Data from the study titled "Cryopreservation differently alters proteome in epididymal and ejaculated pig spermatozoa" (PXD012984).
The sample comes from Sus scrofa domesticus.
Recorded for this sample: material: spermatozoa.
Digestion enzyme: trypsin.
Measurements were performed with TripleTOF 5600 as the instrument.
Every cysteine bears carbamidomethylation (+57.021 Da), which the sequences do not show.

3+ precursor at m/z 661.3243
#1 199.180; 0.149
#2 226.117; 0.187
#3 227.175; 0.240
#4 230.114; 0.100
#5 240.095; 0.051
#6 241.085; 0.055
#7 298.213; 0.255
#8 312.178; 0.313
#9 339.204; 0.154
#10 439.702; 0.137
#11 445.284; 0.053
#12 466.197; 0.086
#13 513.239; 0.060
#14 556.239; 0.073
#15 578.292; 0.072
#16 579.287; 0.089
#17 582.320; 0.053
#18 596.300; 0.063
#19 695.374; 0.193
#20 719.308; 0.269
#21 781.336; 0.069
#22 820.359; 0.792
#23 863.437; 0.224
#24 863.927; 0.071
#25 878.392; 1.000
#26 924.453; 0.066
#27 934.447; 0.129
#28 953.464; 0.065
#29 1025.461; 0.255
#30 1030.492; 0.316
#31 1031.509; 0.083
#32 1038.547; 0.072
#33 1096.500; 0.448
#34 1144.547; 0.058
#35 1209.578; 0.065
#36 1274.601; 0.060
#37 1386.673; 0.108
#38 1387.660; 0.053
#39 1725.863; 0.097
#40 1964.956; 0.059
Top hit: QEPQILENPLTYEDHR - 0.90
Mods: none
Elemental formula: C86H132N24O30
Matched intensity: 45%
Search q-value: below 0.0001
Source protein: Aquaporin-3 (AQP7, A0A8D0NZ66)
Residues: 295-310
What each peak is: 312.178 y2 | 556.239 y4 | 719.308 y5 | 820.359 y6 | 1030.492 y8 | 1144.547 y9 | 1386.673 y11 | 596.300 b5 | 240.095 b2-18 | 241.085 b2-17 | 466.197 b4-17 | 578.292 b5-18 | 579.287 b5-17 | 934.447 b8-18 | 1031.509 b9-18 | 230.114 a2 | 339.204 internal PQI | 695.374 internal PQILEN